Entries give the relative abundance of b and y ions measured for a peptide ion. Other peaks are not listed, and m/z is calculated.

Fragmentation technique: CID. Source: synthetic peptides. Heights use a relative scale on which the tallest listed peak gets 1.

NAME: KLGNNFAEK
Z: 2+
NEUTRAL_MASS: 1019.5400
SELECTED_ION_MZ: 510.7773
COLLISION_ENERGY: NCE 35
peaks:
147.113:0.033 (y1)
207.129:0.001 (b4++)
242.186:0.068 (b2)
264.150:0.005 (b5++)
276.155:0.073 (y2)
299.208:0.012 (b3)
337.685:0.012 (b6++)
347.193:0.071 (y3)
373.203:0.009 (b7++)
390.188:0.009 (y7++)
413.251:0.011 (b4)
437.725:0.027 (b8++)
446.730:0.101 (y8++)
494.261:0.125 (y4)
527.294:0.017 (b5)
608.304:0.061 (y5)
674.362:0.061 (b6)
722.347:0.068 (y6)
745.399:0.181 (b7)
779.368:0.979 (y7)
874.442:0.393 (b8)
892.452:1.000 (y8)

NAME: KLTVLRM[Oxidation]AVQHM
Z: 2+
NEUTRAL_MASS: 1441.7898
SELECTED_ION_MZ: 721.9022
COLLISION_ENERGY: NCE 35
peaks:
242.186:0.043 (b2)
287.117:0.263 (y2)
343.234:0.054 (b3)
356.247:0.041 (b6++)
415.176:0.093 (y3)
442.302:0.053 (b4)
465.284:0.057 (b8++)
501.255:0.013 (y8++)
514.244:0.083 (y4)
555.386:0.117 (b5)
585.281:0.077 (y5)
601.313:0.343 (y10++)
647.377:1.000 (b11++)
657.855:0.600 (y11++)
711.488:0.129 (b6)
732.317:0.055 (y6)
858.523:0.050 (b7)
888.418:0.111 (y7)
929.560:0.109 (b8)
1001.502:0.136 (y8)
1028.629:0.459 (b9)
1100.570:0.044 (y9)
1156.687:0.551 (b10)
1201.618:0.078 (y10)
1293.746:0.010 (b11)
1314.702:0.045 (y11)

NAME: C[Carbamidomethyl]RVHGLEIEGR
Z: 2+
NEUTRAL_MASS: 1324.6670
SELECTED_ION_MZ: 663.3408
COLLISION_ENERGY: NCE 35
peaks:
232.140:0.604 (y2)
302.158:0.120 (y5++)
305.648:0.024 (b5++)
317.139:0.284 (b2)
361.183:0.067 (y3)
362.190:0.030 (b6++)
387.211:0.024 (y7++)
416.207:0.055 (b3)
426.711:0.273 (b7++)
455.741:0.081 (y8++)
474.267:0.511 (y4)
483.253:0.108 (b8++)
505.275:0.060 (y9++)
547.774:0.175 (b9++)
553.266:0.233 (b4)
576.285:0.288 (b10++)
583.325:0.079 (y10++)
603.310:0.202 (y5)
610.288:0.187 (b5)
716.394:0.171 (y6)
723.372:0.146 (b6)
773.415:0.509 (y7)
852.414:0.596 (b7)
910.474:0.465 (y8)
965.499:0.177 (b8)
1009.543:0.436 (y9)
1094.541:1.000 (b9)
1151.563:0.185 (b10)

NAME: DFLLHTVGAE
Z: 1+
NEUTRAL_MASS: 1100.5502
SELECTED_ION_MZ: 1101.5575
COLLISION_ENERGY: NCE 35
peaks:
375.187:0.006 (y4)
376.187:0.027 (b3)
476.235:0.014 (y5)
489.271:0.014 (b4)
613.294:0.194 (y6)
626.330:0.246 (b5)
726.378:0.094 (y7)
727.377:0.382 (b6)
826.446:0.426 (b7)
839.462:0.094 (y8)
883.467:0.338 (b8)
954.504:1.000 (b9)
986.531:0.183 (y9)

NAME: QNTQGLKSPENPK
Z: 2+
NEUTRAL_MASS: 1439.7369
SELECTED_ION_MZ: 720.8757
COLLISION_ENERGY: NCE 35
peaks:
243.109:0.024 (b2)
244.166:0.206 (y2)
344.156:0.014 (b3)
358.208:0.205 (y3)
400.219:0.029 (y7++)
429.227:0.006 (b8++)
472.215:0.035 (b4)
477.754:0.009 (b9++)
487.251:0.064 (y4)
529.237:0.038 (b5)
549.301:0.051 (y10++)
584.304:0.418 (y5)
599.825:0.294 (y11++)
642.321:0.127 (b6)
647.823:0.075 (b12++)
656.846:0.227 (y12++)
671.336:1.000 (y6)
770.416:0.065 (b7)
799.431:0.320 (y7)
857.448:0.110 (b8)
912.515:0.073 (y8)
954.500:0.009 (b9)
969.536:0.390 (y9)
1083.543:0.133 (b10)
1097.595:0.049 (y10)
1197.586:0.145 (b11)
1198.643:0.257 (y11)
1294.639:0.013 (b12)
1312.686:0.036 (y12)

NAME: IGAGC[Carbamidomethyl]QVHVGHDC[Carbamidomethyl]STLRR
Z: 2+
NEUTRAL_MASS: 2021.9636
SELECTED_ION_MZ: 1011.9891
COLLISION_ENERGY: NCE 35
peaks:
299.171:0.121 (b4)
331.220:0.012 (y2)
459.202:0.007 (b5)
461.732:0.007 (b9++)
490.243:0.031 (b10++)
545.352:0.285 (y4)
551.265:0.017 (y9++)
558.772:0.032 (b11++)
587.261:0.017 (b6)
600.799:0.019 (y10++)
616.285:0.027 (b12++)
632.384:0.030 (y5)
669.328:0.015 (y11++)
686.329:0.034 (b7)
739.817:0.072 (b14++)
790.341:0.081 (b15++)
792.414:0.044 (y6)
823.388:0.041 (b8)
846.883:0.073 (b16++)
862.907:0.380 (y14++)
891.418:0.067 (y15++)
907.441:0.048 (y7)
922.456:0.051 (b9)
924.933:0.041 (b17++)
926.936:0.053 (y16++)
955.447:0.116 (y17++)
979.478:0.218 (b10)
1044.500:0.035 (y8)
1101.522:0.084 (y9)
1116.537:0.028 (b11)
1391.594:0.007 (b13)
1436.718:0.013 (y12)
1478.626:1.000 (b14)
1564.776:0.006 (y13)
1579.674:0.040 (b15)
1724.807:0.110 (y14)
1848.859:0.675 (b17)

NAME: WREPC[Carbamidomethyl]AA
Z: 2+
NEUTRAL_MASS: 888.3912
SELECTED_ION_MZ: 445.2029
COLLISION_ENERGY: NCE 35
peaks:
161.092:0.044 (y2)
285.145:0.002 (b4++)
321.123:0.011 (y3)
343.188:0.053 (b2)
365.160:0.075 (b5++)
400.679:1.000 (b6++)
418.175:0.061 (y4)
472.230:0.041 (b3)
547.218:0.035 (y5)
569.283:0.011 (b4)
703.319:0.014 (y6)
729.314:0.137 (b5)
800.351:0.033 (b6)